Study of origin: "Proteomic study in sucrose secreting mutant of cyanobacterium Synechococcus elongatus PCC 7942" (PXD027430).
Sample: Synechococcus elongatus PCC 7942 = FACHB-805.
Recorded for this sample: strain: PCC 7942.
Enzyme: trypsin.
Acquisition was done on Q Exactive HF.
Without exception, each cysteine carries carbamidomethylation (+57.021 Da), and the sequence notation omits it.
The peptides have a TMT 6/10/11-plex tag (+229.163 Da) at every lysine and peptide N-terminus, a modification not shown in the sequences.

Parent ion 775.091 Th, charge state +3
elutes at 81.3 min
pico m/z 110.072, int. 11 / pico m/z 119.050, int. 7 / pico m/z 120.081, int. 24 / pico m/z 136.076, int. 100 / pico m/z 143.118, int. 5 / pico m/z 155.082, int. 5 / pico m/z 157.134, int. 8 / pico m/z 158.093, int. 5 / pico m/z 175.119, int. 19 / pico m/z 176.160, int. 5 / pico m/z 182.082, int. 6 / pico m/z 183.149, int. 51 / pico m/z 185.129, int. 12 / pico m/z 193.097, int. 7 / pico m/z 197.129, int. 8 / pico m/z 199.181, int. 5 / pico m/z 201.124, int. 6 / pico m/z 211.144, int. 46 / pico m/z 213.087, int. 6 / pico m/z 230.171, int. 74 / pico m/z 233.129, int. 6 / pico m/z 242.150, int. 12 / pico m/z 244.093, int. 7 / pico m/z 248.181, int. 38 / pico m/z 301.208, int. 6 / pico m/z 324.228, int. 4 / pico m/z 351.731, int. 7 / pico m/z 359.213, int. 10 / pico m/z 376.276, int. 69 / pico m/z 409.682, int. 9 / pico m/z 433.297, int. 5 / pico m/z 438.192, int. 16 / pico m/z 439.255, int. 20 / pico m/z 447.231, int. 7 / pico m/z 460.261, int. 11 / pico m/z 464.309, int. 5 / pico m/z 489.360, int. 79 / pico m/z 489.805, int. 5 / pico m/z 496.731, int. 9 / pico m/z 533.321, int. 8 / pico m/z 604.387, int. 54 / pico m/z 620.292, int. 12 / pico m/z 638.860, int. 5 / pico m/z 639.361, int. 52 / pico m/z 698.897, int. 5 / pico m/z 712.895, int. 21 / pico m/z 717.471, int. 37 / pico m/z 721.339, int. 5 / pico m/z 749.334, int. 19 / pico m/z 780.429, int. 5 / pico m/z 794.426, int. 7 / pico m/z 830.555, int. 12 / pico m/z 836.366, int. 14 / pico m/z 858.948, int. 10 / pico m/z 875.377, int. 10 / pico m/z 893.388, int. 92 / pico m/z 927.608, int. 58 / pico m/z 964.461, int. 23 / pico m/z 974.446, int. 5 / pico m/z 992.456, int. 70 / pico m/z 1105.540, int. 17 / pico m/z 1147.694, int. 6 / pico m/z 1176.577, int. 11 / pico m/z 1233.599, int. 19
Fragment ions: 376.276 y1 +K; 489.360 y2 +I; 604.387 y3 +D; 717.471 y4 +I; 830.555 y5 +L; 927.608 y6 +P; 464.309 y6++; 1147.694 y8 +GY; 359.213 b1 +E; 460.261 b2 +T; 620.292 b3 +C; 749.334 b4 +E; 836.366 b5 +S; 893.388 b6 +G; 992.456 b7 +V; 1105.540 b8 +L; 1176.577 b9 +A; 1233.599 b10 +G; 875.377 b6-H2O; 974.446 b7-H2O; 721.339 a4; 964.461 a7; 157.134 int LA-CO; 183.149 int PL-CO; 185.129 int LA; 211.144 int PL; 242.150 int LAG; 324.228 int PLI; 439.255 int PLID; 136.076 Y immonium; 230.171 whole tag
Proposed peptide: ETCESGVLAGYPLIDIK - 99%
Source protein: Elongation factor G (fusA, Q31PV4); Position in protein: 547-563; Order not fixed by the main ion series: none